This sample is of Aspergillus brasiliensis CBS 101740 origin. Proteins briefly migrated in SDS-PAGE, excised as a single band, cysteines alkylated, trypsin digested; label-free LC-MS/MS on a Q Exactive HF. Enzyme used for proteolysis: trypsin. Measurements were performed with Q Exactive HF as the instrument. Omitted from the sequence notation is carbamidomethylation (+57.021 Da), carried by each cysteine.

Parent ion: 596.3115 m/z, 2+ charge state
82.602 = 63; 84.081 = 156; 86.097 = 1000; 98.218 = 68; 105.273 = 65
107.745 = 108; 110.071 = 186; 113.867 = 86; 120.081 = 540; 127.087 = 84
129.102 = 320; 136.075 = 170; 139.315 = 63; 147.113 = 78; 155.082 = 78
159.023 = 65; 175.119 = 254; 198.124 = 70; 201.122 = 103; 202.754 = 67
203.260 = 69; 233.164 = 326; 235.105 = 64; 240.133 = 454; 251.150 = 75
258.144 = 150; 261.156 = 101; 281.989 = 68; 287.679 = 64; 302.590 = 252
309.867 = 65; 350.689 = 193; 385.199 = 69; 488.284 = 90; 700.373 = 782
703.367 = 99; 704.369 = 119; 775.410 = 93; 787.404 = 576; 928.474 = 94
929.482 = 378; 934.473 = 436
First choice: GSLFSPNSNLR [fairly high]
Modified residues: none | Molecular formula: C51H82N16O17 | Calculated monoisotopic mass: 1190.6044 Da | Precursor mass error: +3.4 ppm | Share of listed intensity explained: 56% | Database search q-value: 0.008 | Neutral mass: 1190.608 Da
Fragment matches:
* 175.119 = y1
* 700.373 = y6
* 350.689 = y6++
* 787.404 = y7
* 934.473 = y8
* 258.144 = b3
* 385.199 = y7-H2O++
* 240.133 = b3-H2O
* 201.122 = internal SL
* 235.105 = internal FS
* 86.097 = L/I immonium
* 120.081 = F immonium